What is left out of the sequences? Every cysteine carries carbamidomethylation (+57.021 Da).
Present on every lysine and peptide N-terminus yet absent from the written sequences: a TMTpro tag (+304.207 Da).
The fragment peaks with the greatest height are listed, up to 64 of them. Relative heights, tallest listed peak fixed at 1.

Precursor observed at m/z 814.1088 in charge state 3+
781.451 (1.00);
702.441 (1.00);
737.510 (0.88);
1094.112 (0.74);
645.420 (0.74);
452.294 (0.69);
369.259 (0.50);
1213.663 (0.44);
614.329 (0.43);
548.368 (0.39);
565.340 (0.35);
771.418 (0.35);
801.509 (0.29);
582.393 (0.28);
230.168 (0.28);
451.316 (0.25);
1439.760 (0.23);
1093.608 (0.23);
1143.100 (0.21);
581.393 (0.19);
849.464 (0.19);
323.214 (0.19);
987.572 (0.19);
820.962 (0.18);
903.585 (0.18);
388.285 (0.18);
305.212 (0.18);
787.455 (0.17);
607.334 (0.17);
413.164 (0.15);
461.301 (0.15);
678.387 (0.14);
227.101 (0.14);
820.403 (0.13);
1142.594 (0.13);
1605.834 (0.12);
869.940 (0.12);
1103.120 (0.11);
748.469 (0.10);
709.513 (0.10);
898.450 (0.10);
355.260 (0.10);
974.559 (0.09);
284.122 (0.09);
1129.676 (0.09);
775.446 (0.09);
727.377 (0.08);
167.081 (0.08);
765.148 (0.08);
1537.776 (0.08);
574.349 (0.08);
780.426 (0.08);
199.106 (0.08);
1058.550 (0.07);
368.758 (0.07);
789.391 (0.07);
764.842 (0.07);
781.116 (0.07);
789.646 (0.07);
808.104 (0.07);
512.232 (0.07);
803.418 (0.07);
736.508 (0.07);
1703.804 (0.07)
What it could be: {"KPS(ph)PEPEGEVGPPK": "99%"}
Elemental formula: C88[13C]21H178N19[15N]6O34P; Calculated mass: 2439.3232 Da; Mass error: -7.6 ppm; Matched intensity: 71%; Measured neutral mass: 2439.305 Da
Annotated peaks:
  199.106 PE-28 internal
  227.101 PE internal
  284.122 PEG internal
  305.212 intact tag
  323.214 y3^2
  369.259 b1^2
  413.164 EPEG internal
  451.316 y1
  452.294 b3-98^2
  512.232 PEGEV internal
  548.368 y2
  565.340 b5-98^2
  607.334 y9^2
  614.329 b5^2
  645.420 y3
  678.387 b7-98^2
  702.441 y4
  709.513 a1
  727.377 b7^2
  737.510 b1
  771.418 b9-98^2
  781.451 prec-98^3
  801.509 y5
  803.418 y13-98^2
  808.104 prec-18^3
  820.403 b9^2
  849.464 b11-98^2
  869.940 b10^2
  898.450 b11^2
  903.585 b3-98
  987.572 y7
  1129.676 b5-98
  1213.663 y9
  1439.760 y11
  1605.834 y13-98
  1703.804 y13

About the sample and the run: The study covers Homo sapiens and Bos taurus. Sample conditions: strain: Expi293; material: cell line tryptic peptides; treatment: pooled quench conditions; extract: phosphopeptide enriched (Zr IMAC); pooled channels: Tris, hydroxylamine, methylamine quench. Peptides were generated by digestion with trypsin. Instrument: Orbitrap Ascend; fragmentation: HCD.